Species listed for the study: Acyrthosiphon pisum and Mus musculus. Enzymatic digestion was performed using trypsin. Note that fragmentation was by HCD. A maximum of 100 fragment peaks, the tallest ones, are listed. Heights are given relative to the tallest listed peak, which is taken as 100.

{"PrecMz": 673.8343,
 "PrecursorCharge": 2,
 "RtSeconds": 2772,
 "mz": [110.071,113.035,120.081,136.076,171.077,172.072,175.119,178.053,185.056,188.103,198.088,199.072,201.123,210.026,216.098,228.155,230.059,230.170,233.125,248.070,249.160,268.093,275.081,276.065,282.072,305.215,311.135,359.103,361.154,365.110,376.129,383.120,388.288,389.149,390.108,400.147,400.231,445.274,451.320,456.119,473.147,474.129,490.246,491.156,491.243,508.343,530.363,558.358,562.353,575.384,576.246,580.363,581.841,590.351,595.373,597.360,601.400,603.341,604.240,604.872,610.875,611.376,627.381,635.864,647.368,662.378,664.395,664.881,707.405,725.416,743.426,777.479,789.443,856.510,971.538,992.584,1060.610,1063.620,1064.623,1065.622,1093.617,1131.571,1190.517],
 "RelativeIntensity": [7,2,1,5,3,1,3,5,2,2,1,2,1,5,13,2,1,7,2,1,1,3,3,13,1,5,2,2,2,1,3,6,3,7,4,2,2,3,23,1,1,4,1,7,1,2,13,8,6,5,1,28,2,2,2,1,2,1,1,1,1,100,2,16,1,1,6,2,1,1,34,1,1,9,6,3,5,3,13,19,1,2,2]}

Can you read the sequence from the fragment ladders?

Given a precursor m/z of 673.8343 and a charge of 2+, the neutral mass equals 1345.654 Da.

y ions read from the C-terminal end; the starting point is water plus a proton (19.018):
y1 451.320: +432.302 = K(+304.21)
y2 580.363: +129.043 = E
y3 743.426: +163.063 = Y
y4 856.510: +113.084 = L/I
y5 971.538: +115.028 = D
y6 1131.571: +160.033 = C(+57.02)
Difference between MH+ and the last y ion: 215.09 = a gap that may be N + T, or Q + S (this step gives no order)

For the b series, read from the N-terminus and start from a proton (1.007):
b2 216.098: +215.091 = a gap that may be N + T, or Q + S (this step gives no order)
b3 376.129: +160.031 = C(+57.02)
b4 491.156: +115.027 = D
b5 604.240: +113.084 = L/I
From the last b ion up to MH+ less water: 724.41 = a gap, left open

The steps fix [215.091 Da]C(+57.02)DLYEK(+304.21), where a mass stands for residues that they leave open. L is written for L/I.

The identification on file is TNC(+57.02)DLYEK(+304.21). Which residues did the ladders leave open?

215.091 Da is TN, whose residues add up to 215.091.
Calculated mass 1345.651 Da; observed 1345.654 Da.

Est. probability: 0.99
Labelled peaks: imm. Y = 136.076 | a2 = 188.103 | b2-H2O = 198.088 | b2-NH3 = 199.072 | b2 = 216.098 | whole tag = 305.215 | b3-NH3 = 359.103 | b3 = 376.129 | internal C(+57.02)DL = 389.149 | internal NC(+57.02)D = 390.108 | y1 = 451.320 | b4-H2O = 473.147 | b4-NH3 = 474.129 | b4 = 491.156 | y2-H2O = 562.353 | a5 = 576.246 | y2 = 580.363 | b5 = 604.240 | y3-H2O = 725.416 | y3 = 743.426 | y4 = 856.510 | y5 = 971.538 | y6 = 1131.571